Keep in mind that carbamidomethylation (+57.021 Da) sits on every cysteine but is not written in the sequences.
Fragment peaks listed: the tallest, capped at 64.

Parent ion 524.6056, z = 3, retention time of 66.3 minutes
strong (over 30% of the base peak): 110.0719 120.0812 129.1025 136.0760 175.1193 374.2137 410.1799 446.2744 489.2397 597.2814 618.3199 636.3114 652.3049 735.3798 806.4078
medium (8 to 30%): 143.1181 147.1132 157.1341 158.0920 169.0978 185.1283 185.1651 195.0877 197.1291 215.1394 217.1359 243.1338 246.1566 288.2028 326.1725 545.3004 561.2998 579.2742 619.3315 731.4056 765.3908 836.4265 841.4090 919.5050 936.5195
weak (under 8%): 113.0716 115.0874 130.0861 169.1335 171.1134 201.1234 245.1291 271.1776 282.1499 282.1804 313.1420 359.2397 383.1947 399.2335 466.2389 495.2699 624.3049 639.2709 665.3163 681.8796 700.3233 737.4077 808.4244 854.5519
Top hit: IAHGSMPFLGDSAIR
Confidence: almost certain
Elemental formula: C69H110N20O20S | Matched intensity: 37% | Source protein: Probable succinyl-diaminopimelate desuccinylase (Pden_3894, A1B8W6) | Location: 208-222 | Organism: Paracoccus denitrificans
Marked peaks: 110.0719: Imm-H | 120.0812: Imm-F | 157.1341: a2+ | 158.0920: y1-NH3+ | 175.1193: y1+ | 185.1283: b2+ | 271.1776: y2-NH3+ | 288.2028: y2+ | 359.2397: y3+ | 446.2744: y4+ | 466.2389: b5+ | 561.2998: y5+ | 579.2742: b6-H2O+ | 597.2814: b6+ | 618.3199: y6+ | 731.4056: y7+ | 841.4090: b8+
Probably mixed in: HGTNLEIAVFDQAR (3+, m/z 524.27): 195.0877: b2+ | 246.1566: y2+ | 374.2137: y3+ | 410.1799: b4+ | 489.2397: y4+ | 636.3114: y5+ | 652.3049: b6+ | 735.3798: y6+ | 765.3908: b7+ | 836.4265: b8+ | 919.5050: y8+

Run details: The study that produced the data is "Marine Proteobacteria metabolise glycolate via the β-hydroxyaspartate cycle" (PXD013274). Organism: Paracoccus denitrificans PD1222. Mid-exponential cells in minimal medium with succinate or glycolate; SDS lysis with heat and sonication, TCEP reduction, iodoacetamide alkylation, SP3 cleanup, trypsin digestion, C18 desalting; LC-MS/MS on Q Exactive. Conditions of this sample: strain: PD1222; material: cells; time: mid-exponential phase; extract: SDS lysate, tryptic peptides (SP3). Digested with trypsin. Instrument = Q Exactive.